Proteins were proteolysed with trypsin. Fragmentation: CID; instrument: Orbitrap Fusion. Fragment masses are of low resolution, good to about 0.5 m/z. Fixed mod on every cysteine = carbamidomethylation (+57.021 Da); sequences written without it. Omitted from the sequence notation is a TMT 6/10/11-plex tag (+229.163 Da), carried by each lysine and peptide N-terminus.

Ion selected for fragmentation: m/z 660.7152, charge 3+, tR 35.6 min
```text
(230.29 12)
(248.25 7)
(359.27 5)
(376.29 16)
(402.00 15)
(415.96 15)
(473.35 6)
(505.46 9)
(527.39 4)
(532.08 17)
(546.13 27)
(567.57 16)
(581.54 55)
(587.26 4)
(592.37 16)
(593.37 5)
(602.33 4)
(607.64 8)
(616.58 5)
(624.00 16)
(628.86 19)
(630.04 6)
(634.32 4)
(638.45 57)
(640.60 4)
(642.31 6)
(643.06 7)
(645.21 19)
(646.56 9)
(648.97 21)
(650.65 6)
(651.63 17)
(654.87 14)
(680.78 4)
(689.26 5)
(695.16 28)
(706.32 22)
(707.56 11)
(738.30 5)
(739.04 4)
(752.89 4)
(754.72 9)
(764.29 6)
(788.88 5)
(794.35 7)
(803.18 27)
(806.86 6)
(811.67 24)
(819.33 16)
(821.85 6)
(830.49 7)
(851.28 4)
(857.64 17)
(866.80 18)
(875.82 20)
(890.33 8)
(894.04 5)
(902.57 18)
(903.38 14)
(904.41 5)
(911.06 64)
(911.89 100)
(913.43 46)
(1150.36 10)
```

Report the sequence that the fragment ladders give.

Precursor record: m/z 660.7152 | charge 3+ | neutral mass 1979.124 Da.

Reading the y ions from the C-terminus, with water plus a proton (19.018) as the start:
y1 376.29: +357.27 = K(+229.16)
y2 505.46: +129.17 = E
y3 592.37: +86.91 = S
y4 706.32: +113.95 = N
y5 819.33: +113.01 = L/I
y6 890.33: +71.00 = A
Gap from the last y ion to MH+: 1089.80 = a gap, left open

b series, N-terminal end first, starting from the mass of a proton (1.007):
b2 473.35: +472.34 = a gap (could be D + Q, or E + N, or G + W, or R + S, after taking off the terminal +229.16, in either order)
b3 830.49: +357.14 = K(+229.16)

b 830.49 plus y 890.33 differs from the neutral mass plus two protons by 260.32 = a gap (could be E + M, or F + L/I, or L/I + M(+15.99), or P + Y, in either order)

Combined: (472.34 Da)K(260.32 Da)ALNSEK. These steps give only the mass of each gap. Leu and Ile weigh the same, so both are written L.

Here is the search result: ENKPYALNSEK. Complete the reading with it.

- [TMT6plex]-EN: calculated 472.248, observed 472.34
- PY: calculated 260.116, observed 260.32
The whole peptide comes to 1979.130 Da, against 1979.124 measured.

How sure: high
What each peak is: 376.29 = y1 | 415.96 = b3^2+ | 473.35 = b2 | 505.46 = y2 | 527.39 = y7^2+ | 546.13 = b5^2+ | 581.54 = b6^2+ | 592.37 = y3 | 593.37 = y3 isotope | 628.86 = b7-H2O^2+ | 654.87 = p-H2O^3+ | 689.26 = y4-NH3 | 695.16 = b8^2+ | 706.32 = y4 | 738.30 = b9^2+ | 754.72 = y9^2+ | 811.67 = y10^2+ | 819.33 = y5 | 830.49 = b3 | 890.33 = y6